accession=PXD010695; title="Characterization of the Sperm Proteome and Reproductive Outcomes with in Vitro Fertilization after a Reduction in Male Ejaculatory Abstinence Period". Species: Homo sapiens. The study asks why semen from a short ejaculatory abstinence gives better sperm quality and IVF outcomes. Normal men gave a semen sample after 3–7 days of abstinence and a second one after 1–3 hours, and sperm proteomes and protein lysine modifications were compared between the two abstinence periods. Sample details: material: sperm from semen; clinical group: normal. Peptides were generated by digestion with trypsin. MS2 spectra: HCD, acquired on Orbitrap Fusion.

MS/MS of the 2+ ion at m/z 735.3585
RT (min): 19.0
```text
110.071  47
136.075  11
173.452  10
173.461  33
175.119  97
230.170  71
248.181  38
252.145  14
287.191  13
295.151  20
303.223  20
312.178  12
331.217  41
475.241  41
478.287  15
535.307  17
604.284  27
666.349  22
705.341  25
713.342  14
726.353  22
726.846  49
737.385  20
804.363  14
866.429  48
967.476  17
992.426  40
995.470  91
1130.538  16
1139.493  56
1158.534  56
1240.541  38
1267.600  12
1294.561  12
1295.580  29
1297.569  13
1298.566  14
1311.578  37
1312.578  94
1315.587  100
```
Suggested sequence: [TMT6plex]-TFGMAEEYHR, 99%
Mods: a TMT 6/10/11-plex tag on the N-terminus; Matched intensity: 64%; Taxon: Homo sapiens
Fragment matches: 110.071 (imm. H), 136.075 (imm. Y), 175.119 (y1), 230.170 (cleaved tag), 295.151 (y2-NH3), 303.223 (a1), 312.178 (y2), 331.217 (b1), 475.241 (y3), 478.287 (b2), 535.307 (b3), 604.284 (y4), 666.349 (b4), 726.353 (precursor-H2O(2+)), 726.846 (precursor-NH3(2+)), 737.385 (b5), 804.363 (y6), 866.429 (b6), 967.476 (a7), 992.426 (y8), 995.470 (b7), 1130.538 (a8), 1139.493 (y9), 1158.534 (b8)